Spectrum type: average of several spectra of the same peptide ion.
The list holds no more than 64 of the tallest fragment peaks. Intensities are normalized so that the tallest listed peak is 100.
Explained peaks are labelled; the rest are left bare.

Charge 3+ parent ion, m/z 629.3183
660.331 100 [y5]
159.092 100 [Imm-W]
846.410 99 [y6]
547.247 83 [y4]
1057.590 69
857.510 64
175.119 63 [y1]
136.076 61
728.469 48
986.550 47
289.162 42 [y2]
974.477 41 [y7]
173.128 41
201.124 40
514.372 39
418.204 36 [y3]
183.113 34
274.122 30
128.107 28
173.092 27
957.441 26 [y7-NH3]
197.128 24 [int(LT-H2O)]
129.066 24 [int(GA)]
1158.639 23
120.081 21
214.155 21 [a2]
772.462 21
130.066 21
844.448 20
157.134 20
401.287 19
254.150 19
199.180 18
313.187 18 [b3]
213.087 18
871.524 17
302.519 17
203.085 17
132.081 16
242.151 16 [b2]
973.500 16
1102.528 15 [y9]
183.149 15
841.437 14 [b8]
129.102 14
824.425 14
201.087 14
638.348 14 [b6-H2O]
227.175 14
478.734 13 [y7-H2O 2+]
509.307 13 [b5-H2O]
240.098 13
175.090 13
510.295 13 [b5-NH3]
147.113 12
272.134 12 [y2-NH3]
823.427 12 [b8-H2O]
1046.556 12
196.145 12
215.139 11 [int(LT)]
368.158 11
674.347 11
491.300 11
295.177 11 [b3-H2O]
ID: QIALTEQGAQWLEENR, near certain, 99%
PTMs: none | Backbone bonds with an ion: 11 of 15 | From protein: Transcriptional regulator YqjI (yqjI, P64588) | Location: 124-139 | Protein's organism: Escherichia coli

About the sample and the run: The sample analysed here came from Escherichia coli. The experiment used HCD for fragmentation.